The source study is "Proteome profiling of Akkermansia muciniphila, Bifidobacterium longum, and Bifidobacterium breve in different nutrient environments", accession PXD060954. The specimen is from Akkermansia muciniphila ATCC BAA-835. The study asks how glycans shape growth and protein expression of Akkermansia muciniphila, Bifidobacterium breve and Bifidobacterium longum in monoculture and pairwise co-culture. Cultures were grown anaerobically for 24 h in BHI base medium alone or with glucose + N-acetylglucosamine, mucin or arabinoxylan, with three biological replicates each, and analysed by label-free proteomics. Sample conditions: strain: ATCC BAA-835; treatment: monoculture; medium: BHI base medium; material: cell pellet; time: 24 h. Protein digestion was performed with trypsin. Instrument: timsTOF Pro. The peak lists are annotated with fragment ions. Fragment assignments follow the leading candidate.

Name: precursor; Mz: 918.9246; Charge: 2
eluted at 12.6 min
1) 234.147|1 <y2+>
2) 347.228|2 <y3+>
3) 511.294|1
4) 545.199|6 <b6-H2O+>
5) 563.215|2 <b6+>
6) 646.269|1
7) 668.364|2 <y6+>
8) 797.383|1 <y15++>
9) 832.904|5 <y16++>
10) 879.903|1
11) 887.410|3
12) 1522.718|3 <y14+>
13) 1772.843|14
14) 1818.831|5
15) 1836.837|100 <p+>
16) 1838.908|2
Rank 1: GDAAM[Oxidation]TPSHEGVASYLSK [90%]
Modified residues: oxidation on M5; Formula: C77H121N21O29S; Precursor error: -0.7 ppm; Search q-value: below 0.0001; Protein match: Alkyl hydroperoxide reductase/ Thiol specific antioxidant/ Mal allergen (Amuc_1321, B2UKM2); Residues: 190-207; Taxon: Akkermansia muciniphila; Observed mass: 1835.835 Da; Stretches of unproven order: G1-D2, M5-T6, P7-V12, A13-Y15, S17-K18